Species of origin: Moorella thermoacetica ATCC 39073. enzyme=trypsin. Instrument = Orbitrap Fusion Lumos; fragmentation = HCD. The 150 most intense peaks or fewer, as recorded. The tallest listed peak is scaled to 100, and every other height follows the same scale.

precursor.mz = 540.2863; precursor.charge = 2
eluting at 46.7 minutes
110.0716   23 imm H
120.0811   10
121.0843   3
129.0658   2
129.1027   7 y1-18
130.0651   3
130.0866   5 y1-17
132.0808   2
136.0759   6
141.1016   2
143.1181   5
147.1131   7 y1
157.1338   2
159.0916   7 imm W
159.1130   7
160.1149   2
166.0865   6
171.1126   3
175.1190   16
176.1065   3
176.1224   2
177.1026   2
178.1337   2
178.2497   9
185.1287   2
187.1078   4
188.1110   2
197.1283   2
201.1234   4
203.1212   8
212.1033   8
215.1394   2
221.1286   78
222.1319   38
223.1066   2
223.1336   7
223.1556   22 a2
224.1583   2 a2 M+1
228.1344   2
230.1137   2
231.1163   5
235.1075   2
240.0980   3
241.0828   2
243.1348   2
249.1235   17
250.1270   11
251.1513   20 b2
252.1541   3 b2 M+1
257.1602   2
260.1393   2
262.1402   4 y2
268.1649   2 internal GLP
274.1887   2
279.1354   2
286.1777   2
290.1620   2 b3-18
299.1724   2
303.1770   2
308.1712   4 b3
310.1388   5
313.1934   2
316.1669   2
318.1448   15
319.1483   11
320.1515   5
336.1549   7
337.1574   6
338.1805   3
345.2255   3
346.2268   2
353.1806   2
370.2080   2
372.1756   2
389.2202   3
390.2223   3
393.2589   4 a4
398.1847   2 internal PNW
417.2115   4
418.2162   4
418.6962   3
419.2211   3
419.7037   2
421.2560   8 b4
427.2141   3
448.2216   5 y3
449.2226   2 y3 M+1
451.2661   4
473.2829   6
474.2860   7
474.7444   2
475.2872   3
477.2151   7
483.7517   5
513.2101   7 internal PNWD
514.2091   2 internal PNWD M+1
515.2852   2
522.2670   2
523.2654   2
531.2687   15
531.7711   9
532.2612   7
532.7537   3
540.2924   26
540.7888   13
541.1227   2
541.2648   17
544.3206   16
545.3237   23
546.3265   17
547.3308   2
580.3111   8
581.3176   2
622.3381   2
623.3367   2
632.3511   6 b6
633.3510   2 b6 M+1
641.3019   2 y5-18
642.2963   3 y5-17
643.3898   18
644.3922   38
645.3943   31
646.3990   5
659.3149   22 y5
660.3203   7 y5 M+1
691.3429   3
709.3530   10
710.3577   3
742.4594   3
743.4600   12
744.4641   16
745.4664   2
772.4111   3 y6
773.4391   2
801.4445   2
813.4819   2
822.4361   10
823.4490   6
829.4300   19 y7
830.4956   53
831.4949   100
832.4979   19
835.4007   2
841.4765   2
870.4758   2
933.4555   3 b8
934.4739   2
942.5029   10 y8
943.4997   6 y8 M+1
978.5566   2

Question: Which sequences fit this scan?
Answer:
* HLGLPNWDK	very strong, 99%